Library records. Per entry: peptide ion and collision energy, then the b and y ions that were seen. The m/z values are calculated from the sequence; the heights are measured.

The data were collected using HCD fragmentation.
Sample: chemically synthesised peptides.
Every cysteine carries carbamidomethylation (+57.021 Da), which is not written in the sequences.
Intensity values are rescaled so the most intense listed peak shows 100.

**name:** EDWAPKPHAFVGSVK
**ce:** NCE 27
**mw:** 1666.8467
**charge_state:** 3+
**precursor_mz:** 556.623
147.113 (6) (y1)
245.077 (10) (b2)
390.235 (5) (y4)
422.737 (2) (y8++)
431.156 (12) (b3)
471.264 (23) (y9++)
481.230 (2) (b8++)
489.303 (6) (y5)
502.193 (7) (b4)
535.311 (9) (y10++)
583.838 (100) (y11++)
619.356 (53) (y12++)
636.372 (11) (y6)
707.409 (14) (y7)
712.396 (35) (y13++)
769.909 (9) (y14++)
844.468 (3) (y8)
941.520 (27) (y9)

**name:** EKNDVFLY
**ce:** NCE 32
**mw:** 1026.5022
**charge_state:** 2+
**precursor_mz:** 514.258
182.081 (100) (y1)
258.145 (6) (b2)
295.165 (29) (y2)
372.188 (2) (b3)
442.234 (2) (y3)
487.215 (12) (b4)
586.283 (16) (b5)
733.352 (26) (b6)
846.436 (8) (b7)

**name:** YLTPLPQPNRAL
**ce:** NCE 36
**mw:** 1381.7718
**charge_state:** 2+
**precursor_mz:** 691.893
277.155 (32) (b2)
359.240 (1) (y3)
378.202 (7) (b3)
398.227 (20) (y7++)
454.769 (2) (y8++)
475.255 (1) (b4)
553.819 (2) (y10++)
570.336 (49) (y5)
698.394 (6) (y6)
795.447 (100) (y7)
908.531 (10) (y8)
1005.584 (66) (y9)
1106.632 (14) (y10)
1219.716 (1) (y11)

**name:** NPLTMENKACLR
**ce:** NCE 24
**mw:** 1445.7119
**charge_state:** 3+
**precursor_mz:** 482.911
212.103 (8) (b2)
260.139 (2) (y4++)
324.187 (1) (y5++)
325.187 (8) (b3)
381.208 (17) (y6++)
445.729 (30) (y7++)
448.234 (12) (y3)
511.250 (37) (y8++)
519.271 (20) (y4)
561.773 (100) (y9++)
618.315 (44) (y10++)
761.409 (3) (y6)
890.451 (2) (y7)

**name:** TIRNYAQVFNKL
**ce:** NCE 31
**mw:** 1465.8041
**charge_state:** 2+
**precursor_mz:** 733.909
215.139 (4) (b2)
260.197 (57) (y2)
371.240 (9) (b3)
374.240 (32) (y3)
424.225 (26) (b7++)
473.759 (21) (b8++)
485.283 (6) (b4)
521.308 (28) (y4)
547.293 (4) (b9++)
604.315 (4) (b10++)
620.377 (11) (y5)
626.844 (2) (y10++)
648.346 (13) (b5)
668.362 (6) (b11++)
719.383 (28) (b6)
748.435 (4) (y6)
819.472 (9) (y7)
847.442 (72) (b7)
946.510 (100) (b8)
1093.579 (74) (b9)
1207.622 (68) (b10)

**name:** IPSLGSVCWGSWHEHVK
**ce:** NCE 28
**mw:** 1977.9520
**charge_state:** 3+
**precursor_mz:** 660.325
147.113 (36) (y1)
211.144 (34) (b2)
246.181 (15) (y2)
298.176 (13) (b3)
325.174 (4) (y5++)
383.240 (15) (y3)
411.260 (4) (b4)
461.730 (6) (y7++)
512.283 (6) (y4)
649.342 (21) (y5)
663.296 (17) (y10++)
712.830 (9) (y11++)
756.346 (19) (y12++)
784.857 (72) (y13++)
814.413 (6) (b8)
835.421 (17) (y6)
841.399 (60) (y14++)
867.396 (6) (b15++)
884.915 (100) (y15++)
922.453 (6) (y7)
933.441 (55) (y16++)
979.474 (34) (y8)
1165.554 (15) (y9)
1325.584 (6) (y10)